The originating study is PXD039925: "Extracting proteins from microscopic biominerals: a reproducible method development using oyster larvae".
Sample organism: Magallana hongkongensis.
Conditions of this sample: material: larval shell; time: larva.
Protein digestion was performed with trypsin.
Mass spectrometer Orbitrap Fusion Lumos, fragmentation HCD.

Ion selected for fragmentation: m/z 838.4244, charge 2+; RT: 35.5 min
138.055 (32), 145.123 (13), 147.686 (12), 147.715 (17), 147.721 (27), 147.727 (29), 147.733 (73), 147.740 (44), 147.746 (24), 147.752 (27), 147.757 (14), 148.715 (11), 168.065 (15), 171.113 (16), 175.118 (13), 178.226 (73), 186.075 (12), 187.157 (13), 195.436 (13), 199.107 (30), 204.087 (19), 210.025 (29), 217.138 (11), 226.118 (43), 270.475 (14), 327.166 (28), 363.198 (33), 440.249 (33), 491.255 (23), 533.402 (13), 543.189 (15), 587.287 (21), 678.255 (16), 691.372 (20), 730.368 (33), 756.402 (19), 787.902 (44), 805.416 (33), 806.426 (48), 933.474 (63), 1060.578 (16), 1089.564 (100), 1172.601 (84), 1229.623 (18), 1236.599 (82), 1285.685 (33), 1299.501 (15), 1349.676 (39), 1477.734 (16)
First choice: TPQIM[+15.9949]GVQNSLQTSR
Confidence: 0.99
Modified residues: oxidation on M5
Elemental formula: C68H118N22O25S
Theoretical neutral mass: 1674.8359 Da
Cleavages seen: 11 of 14
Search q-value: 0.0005
Measured neutral mass: 1674.834 Da
Fragment annotation: 171.113 = a2 | 175.118 = y1 | 199.107 = b2 | 226.118 = internal PQ | 327.166 = b3 | 363.198 = y3 | 440.249 = b4 | 491.255 = y4 | 587.287 = b5 | 691.372 = y6 | 730.368 = y13-H2O 2+ | 787.902 = y14 2+ | 805.416 = y7 | 806.426 = prec-CH4SO 2+ | 933.474 = y8 | 1089.564 = y10 | 1172.601 = y11-CH4SO | 1236.599 = y11 | 1285.685 = y12-CH4SO | 1349.676 = y12 | 1477.734 = y13